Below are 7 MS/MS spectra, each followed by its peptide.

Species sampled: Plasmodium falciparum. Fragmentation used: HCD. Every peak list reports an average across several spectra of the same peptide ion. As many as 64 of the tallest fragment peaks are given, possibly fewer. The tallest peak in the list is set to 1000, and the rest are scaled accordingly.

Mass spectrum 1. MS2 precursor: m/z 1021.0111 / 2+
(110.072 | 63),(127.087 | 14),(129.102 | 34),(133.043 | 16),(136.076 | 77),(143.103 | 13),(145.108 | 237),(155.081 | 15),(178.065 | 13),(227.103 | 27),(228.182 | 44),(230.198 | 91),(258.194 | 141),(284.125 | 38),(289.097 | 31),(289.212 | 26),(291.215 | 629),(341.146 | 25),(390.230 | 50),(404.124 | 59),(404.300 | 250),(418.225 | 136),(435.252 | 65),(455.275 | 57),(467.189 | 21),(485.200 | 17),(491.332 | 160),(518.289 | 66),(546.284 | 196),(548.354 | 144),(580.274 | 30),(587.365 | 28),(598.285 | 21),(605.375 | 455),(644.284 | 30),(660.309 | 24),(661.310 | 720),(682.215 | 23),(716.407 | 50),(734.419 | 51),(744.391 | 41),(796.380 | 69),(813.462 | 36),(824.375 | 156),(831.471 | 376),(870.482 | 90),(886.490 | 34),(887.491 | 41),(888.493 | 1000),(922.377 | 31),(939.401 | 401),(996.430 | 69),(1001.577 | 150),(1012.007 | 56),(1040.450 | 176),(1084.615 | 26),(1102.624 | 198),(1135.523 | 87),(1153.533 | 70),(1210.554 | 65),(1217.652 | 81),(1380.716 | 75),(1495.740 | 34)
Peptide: [iTRAQ4plex]-LC[Carbamidomethyl]QDYDTIGPEGGSLK[iTRAQ4plex] (confident, 99%)
Calculated monoisotopic mass: 2040.0077 Da; Intensity explained: 92%
Matched peaks: 127.087 [int GP-CO] | 133.043 [imm(C(cam))] | 136.076 [imm(Y)] | 145.108 [intact tag] | 155.081 [int GP] | 227.103 [int PE] | 230.198 [a1] | 258.194 [b1] | 284.125 [int GPE] | 289.097 [int C[Carbamidomethyl]Q] | 291.215 [y1] | 341.146 [int GPEG] | 390.230 [a2] | 404.124 [int C[Carbamidomethyl]QD] | 404.300 [y2] | 418.225 [b2] | 491.332 [y3] | 518.289 [a3] | 546.284 [b3] | 548.354 [y4] | 587.365 [y5-H2O] | 605.375 [y5] | 644.284 [b4-NH3] | 661.310 [b4] | 716.407 [y6-H2O] | 734.419 [y6] | 796.380 [a5] | 813.462 [y7-H2O] | 824.375 [b5] | 831.471 [y7] | 870.482 [y8-H2O] | 888.493 [y8] | 922.377 [b6-NH3] | 939.401 [b6] | 1001.577 [y9] | 1012.007 [precursor-H2O++] | 1040.450 [b7] | 1084.615 [y10-H2O] | 1102.624 [y10] | 1135.523 [b8-H2O] | 1153.533 [b8] | 1210.554 [b9] | 1217.652 [y11] | 1380.716 [y12] | 1495.740 [y13]

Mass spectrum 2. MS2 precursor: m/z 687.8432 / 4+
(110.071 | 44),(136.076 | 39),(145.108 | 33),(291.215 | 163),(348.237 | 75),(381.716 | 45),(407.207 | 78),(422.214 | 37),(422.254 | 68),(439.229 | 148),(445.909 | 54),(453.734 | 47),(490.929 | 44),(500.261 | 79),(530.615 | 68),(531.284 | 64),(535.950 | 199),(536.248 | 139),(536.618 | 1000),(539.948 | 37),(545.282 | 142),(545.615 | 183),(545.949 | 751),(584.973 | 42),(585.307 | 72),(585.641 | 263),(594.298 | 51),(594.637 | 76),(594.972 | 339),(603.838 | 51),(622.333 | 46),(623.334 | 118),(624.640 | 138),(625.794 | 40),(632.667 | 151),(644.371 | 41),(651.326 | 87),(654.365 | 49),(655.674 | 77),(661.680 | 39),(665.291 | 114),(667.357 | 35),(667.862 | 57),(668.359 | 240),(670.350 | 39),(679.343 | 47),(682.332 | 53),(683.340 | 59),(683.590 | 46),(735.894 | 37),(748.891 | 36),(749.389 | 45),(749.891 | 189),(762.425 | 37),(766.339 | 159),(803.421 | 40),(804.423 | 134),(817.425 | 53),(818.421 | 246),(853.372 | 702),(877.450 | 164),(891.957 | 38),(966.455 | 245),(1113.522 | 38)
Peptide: [iTRAQ4plex]-K[iTRAQ4plex]SEEDGK[iTRAQ4plex]EYHFISTEEMTR (confident, 99%)
Calculated monoisotopic mass: 2747.3438 Da; Intensity explained: 56%
Matched peaks: 110.071 [imm(H)] | 136.076 [imm(Y)] | 145.108 [intact tag] | 381.716 [b4++] | 407.207 [y3] | 439.229 [b5++] | 445.909 [b8+++] | 500.261 [b9+++] | 536.248 [y4] | 545.949 [b10+++] | 594.972 [b11+++] | 603.838 [b7++] | 622.333 [int GK[iTRAQ4plex]EY] | 624.640 [y14+++] | 625.794 [y10++] | 632.667 [b12+++] | 661.680 [b13+++] | 665.291 [y5] | 668.359 [b8++] | 683.340 [precursor-H2O++++] | 683.590 [precursor-NH3++++] | 749.891 [b9++] | 762.425 [b4] | 766.339 [y6] | 818.421 [b10++] | 853.372 [y7] | 877.450 [b5] | 891.957 [b11++] | 966.455 [y8] | 1113.522 [y9]

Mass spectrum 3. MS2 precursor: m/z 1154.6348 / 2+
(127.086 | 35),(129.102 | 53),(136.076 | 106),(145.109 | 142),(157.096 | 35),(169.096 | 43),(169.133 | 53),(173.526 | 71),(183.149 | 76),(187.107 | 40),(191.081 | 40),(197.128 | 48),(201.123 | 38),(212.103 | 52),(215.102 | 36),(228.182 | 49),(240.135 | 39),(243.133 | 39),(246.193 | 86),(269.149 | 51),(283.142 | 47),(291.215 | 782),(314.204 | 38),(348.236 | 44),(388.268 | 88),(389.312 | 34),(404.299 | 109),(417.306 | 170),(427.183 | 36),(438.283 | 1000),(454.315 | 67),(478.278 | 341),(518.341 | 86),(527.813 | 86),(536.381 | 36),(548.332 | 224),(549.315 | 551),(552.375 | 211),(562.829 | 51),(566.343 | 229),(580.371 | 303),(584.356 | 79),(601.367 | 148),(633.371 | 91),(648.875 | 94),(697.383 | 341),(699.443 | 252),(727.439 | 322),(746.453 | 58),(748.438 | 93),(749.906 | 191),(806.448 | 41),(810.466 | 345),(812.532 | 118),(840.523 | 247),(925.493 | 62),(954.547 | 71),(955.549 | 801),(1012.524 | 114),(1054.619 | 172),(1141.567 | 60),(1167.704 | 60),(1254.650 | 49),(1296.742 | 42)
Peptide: [iTRAQ4plex]-K[iTRAQ4plex]YFLDVLESDLMQFK[iTRAQ4plex] (confident, 99%)
Calculated monoisotopic mass: 2307.2550 Da; Intensity explained: 76%; Taxon: Plasmodium falciparum
Matched peaks: 136.076 [imm(Y)] | 145.109 [intact tag] | 187.107 [int DV-CO] | 215.102 [int DV] | 243.133 [int LE] | 291.215 [y1] | 389.312 [a1] | 417.306 [b1] | 438.283 [y2] | 548.332 [y3-H2O] | 549.315 [y3-NH3] | 552.375 [a2] | 566.343 [y3] | 580.371 [b2] | 584.356 [b7++] | 648.875 [b8++] | 697.383 [y4] | 699.443 [a3] | 727.439 [b3] | 749.906 [b10++] | 806.448 [b11++] | 810.466 [y5] | 812.532 [a4] | 840.523 [b4] | 925.493 [y6] | 955.549 [b5] | 1012.524 [y7] | 1054.619 [b6] | 1141.567 [y8] | 1167.704 [b7] | 1254.650 [y9] | 1296.742 [b8]

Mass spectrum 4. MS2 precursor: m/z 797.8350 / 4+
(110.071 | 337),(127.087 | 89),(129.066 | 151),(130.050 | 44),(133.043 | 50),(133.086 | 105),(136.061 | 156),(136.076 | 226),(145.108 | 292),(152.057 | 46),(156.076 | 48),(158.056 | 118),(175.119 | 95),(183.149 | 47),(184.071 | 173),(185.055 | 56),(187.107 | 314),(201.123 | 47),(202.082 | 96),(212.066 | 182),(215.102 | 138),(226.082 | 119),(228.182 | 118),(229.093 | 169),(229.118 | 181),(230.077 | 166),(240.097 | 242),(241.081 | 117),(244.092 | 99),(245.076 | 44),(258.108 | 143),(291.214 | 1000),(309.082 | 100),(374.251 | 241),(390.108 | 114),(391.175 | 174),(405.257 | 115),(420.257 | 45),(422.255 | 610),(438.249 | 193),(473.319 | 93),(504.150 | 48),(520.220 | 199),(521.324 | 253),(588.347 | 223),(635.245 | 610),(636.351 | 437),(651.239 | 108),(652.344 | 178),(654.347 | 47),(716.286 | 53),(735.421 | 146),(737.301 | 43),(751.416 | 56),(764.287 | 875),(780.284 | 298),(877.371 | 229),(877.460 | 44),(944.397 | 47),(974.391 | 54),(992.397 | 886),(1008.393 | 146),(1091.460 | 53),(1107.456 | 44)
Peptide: [iTRAQ4plex]-MDEDEIDVEQENNNDNC[Carbamidomethyl]NDVDVM[Oxidation]K[iTRAQ4plex] (fairly confident, 90%)
Calculated monoisotopic mass: 3187.3107 Da; Intensity explained: 47%
Matched peaks: 133.043 [imm(C(cam))] | 145.108 [intact tag] | 291.214 [y1] | 374.251 [y2-CH4SO] | 390.108 [int DNC[Carbamidomethyl]] | 391.175 [b2] | 438.249 [y2] | 473.319 [y3-CH4SO] | 504.150 [int NDNC[Carbamidomethyl]] | 520.220 [b3] | 588.347 [y4-CH4SO] | 635.245 [b4] | 652.344 [y4] | 751.416 [y5] | 764.287 [b5] | 877.371 [b6] | 974.391 [b7-H2O] | 992.397 [b7] | 1091.460 [b8]

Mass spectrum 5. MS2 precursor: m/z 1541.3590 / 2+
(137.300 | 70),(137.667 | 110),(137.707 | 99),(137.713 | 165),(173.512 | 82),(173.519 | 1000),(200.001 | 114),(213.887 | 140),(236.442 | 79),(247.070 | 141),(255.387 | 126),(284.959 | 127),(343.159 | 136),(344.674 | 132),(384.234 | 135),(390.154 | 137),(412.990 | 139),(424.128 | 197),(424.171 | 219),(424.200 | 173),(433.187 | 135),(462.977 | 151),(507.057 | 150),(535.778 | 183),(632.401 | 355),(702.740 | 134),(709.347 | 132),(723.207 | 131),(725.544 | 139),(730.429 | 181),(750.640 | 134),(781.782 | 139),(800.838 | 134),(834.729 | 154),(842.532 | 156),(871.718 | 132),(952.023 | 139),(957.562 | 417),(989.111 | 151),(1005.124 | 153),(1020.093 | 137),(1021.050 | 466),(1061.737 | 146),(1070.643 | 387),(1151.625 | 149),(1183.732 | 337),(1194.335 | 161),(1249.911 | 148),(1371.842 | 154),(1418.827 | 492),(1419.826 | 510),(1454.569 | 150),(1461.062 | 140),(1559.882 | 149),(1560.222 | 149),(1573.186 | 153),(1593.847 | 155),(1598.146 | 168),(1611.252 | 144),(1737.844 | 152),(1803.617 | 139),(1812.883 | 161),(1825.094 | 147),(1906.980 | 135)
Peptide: [iTRAQ4plex]-K[iTRAQ4plex]TNPLDLLPPSNFSLDEWK[iTRAQ4plex]YK[iTRAQ4plex] (fairly confident, 90%)
Calculated monoisotopic mass: 3080.7034 Da; Intensity explained: 18%
Matched peaks: 632.401 [b3] | 842.532 [b5] | 957.562 [b6] | 1021.050 [b16++] | 1070.643 [b7] | 1183.732 [b8]

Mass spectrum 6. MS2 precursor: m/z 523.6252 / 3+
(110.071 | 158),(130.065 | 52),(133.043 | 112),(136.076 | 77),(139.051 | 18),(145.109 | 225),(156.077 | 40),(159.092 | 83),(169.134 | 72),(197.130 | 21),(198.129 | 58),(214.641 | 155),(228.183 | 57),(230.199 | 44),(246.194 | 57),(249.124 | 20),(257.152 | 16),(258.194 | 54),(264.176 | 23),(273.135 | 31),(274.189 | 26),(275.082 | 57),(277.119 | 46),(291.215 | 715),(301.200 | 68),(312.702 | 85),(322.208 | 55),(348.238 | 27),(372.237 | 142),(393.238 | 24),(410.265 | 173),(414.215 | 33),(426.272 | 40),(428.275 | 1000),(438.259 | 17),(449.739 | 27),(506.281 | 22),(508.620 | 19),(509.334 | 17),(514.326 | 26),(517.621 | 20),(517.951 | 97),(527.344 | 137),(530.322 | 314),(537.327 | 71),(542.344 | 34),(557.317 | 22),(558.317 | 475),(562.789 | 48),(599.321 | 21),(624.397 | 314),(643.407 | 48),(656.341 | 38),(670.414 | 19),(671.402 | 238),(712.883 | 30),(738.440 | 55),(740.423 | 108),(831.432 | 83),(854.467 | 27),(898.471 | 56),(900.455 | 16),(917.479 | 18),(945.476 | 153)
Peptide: [iTRAQ4plex]-INWIC[Carbamidomethyl]NPVHK[iTRAQ4plex] (confident, 99%)
Calculated monoisotopic mass: 1567.8537 Da; Intensity explained: 83%
Matched peaks: 110.071 [imm(H)] | 133.043 [imm(C(cam))] | 145.109 [intact tag] | 159.092 [imm(W)] | 169.134 [int PV-CO] | 197.130 [int PV] | 214.641 [y2++] | 230.199 [a1] | 258.194 [b1] | 264.176 [y3++] | 274.189 [y1-NH3] | 275.082 [int C[Carbamidomethyl]N] | 291.215 [y1] | 312.702 [y4++] | 372.237 [b2] | 410.265 [y2-H2O] | 414.215 [int NWI] | 428.275 [y2] | 449.739 [y6++] | 506.281 [y7++] | 509.334 [y3-H2O] | 517.621 [precursor-H2O+++] | 517.951 [precursor-NH3+++] | 527.344 [y3] | 530.322 [a3] | 558.317 [b3] | 599.321 [y8++] | 624.397 [y4] | 643.407 [a4] | 656.341 [y9++] | 671.402 [b4] | 738.440 [y5] | 831.432 [b5] | 898.471 [y6] | 917.479 [a6] | 945.476 [b6]

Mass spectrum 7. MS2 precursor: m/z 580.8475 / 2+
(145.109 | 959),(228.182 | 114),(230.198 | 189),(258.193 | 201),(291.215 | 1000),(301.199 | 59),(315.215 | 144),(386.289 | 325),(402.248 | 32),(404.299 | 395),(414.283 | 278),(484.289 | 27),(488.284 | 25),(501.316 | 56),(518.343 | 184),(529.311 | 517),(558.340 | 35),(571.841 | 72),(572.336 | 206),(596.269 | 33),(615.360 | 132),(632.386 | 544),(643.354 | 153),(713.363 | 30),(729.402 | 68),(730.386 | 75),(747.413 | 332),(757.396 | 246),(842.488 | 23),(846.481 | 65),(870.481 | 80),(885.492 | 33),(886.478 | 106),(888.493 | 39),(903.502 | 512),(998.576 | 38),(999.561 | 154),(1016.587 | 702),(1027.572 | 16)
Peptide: [iTRAQ4plex]-LGVDNNLK[iTRAQ4plex] (confident, 99%)
Calculated monoisotopic mass: 1159.6805 Da; Intensity explained: 84%
Matched peaks: 145.109 [intact tag] | 230.198 [a1] | 258.193 [b1] | 291.215 [y1] | 315.215 [b2] | 386.289 [a3] | 404.299 [y2] | 414.283 [b3] | 501.316 [y3-NH3] | 518.343 [y3] | 529.311 [b4] | 571.841 [precursor-H2O++] | 572.336 [precursor-NH3++] | 615.360 [y4-NH3] | 632.386 [y4] | 643.354 [b5] | 729.402 [y5-H2O] | 730.386 [y5-NH3] | 747.413 [y5] | 757.396 [b6] | 842.488 [a7] | 846.481 [y6] | 870.481 [b7] | 885.492 [y7-H2O] | 886.478 [y7-NH3] | 903.502 [y7]